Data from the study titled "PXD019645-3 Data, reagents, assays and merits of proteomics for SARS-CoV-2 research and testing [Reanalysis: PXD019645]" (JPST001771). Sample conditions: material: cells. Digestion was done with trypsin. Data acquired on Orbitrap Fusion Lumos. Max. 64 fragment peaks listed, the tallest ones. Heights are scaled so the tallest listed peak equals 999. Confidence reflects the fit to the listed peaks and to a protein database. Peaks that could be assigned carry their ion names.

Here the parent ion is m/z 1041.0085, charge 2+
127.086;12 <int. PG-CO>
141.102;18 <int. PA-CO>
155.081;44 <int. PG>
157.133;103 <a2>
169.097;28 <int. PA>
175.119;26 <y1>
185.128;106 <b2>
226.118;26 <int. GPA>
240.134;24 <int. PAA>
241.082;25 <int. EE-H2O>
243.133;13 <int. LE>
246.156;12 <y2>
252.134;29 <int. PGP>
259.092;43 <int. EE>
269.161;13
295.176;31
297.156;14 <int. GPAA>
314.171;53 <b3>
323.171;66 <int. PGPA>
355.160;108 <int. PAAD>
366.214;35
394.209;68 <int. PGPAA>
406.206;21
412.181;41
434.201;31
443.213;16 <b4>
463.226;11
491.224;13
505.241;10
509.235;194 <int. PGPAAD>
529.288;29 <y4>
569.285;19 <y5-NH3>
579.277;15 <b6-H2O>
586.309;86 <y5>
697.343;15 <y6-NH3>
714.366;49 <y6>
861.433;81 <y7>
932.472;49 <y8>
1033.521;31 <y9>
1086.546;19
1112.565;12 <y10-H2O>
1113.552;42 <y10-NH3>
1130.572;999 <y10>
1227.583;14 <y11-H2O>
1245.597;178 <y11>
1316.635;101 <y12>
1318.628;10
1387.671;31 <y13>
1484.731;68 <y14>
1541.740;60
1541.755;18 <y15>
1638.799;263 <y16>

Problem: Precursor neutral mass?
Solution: A neutral mass of 2080.002 Da follows from (m/z − 1.00728) × 2.

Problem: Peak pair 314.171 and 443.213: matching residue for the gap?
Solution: Observed 129.042, residue mass 129.043, matched to glutamate (E).

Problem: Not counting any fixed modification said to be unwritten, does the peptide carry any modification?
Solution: None.

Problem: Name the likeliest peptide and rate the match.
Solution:
- ALEEPGPAADPTAFQGPWAR 99%

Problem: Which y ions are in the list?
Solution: y1, y2, y4, y5, y6, y7, y8, y9, y10, y11, y12, y13, y14, y15 and y16.

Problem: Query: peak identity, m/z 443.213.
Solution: That's b4 at m/z 443.213, in other words the first 4 residues (ALEE), charge 1+.

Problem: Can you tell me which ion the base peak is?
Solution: The annotation at m/z 1130.572 is y10, which stands for the last 10 residues (PTAFQGPWAR), charge 1+.

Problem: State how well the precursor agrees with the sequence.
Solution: From the calculated m/z, 1041.0080, an error of +0.5 ppm follows.